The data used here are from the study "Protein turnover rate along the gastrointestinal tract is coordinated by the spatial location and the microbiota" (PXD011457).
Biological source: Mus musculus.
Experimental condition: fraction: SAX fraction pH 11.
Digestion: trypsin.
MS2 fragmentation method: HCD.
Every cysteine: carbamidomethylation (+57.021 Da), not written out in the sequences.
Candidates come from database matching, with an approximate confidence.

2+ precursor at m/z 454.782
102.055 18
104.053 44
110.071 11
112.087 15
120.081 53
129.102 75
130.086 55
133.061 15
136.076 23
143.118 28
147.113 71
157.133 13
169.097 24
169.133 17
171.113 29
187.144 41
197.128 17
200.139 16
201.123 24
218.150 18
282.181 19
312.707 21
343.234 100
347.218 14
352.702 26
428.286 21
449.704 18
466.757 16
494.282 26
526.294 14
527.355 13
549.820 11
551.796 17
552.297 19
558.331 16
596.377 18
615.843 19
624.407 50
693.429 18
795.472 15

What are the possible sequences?
LGNPALPVK
Reliability: 99%
Runners-up: none in contention

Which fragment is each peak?
y1-H2O+ = 129.102; y1-NH3+ = 130.086; a2+ = 143.118; y1+ = 147.113; b2+ = 171.113; int(PAL) = 282.181; y6++ = 312.707; y3+ = 343.234; y5+ = 527.355; y6+ = 624.407; y8+ = 795.472

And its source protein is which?
CUB domain-containing protein 1 (Cdcp1, Q5U462), residues 46 to 54.